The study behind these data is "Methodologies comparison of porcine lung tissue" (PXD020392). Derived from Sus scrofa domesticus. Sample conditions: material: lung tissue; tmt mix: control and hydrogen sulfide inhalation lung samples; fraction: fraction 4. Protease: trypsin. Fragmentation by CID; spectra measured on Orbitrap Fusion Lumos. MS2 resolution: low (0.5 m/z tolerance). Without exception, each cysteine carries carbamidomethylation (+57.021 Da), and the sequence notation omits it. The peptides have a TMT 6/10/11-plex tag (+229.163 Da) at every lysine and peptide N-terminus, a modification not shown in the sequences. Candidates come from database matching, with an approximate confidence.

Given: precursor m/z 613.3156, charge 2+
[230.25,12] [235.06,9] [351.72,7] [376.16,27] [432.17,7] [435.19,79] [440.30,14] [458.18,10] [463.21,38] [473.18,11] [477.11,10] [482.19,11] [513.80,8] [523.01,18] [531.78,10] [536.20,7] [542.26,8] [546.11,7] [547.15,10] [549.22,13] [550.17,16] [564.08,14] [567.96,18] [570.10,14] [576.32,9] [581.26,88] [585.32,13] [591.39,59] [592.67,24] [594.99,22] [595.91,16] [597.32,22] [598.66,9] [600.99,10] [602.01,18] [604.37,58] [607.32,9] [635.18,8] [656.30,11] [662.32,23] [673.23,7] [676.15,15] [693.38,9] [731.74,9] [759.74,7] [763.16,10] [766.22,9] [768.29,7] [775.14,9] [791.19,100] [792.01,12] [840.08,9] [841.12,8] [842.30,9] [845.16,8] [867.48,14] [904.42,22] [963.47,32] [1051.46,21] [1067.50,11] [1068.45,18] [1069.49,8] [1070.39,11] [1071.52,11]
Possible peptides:
- ETSEDLFR, 98%
Modifications: only the fixed ones; Precursor mass error: -1.9 ppm; Matched intensity: 31%; Backbone bonds with an ion: 7 of 7; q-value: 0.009
Marked peaks:
435.19  y3
550.17  y4
766.22  y6
867.48  y7
547.15  b3
676.15  b4
791.19  b5
904.42  b6
1051.46  b7
432.17  a2
604.37  parent-H2O++
792.01  b5 M+1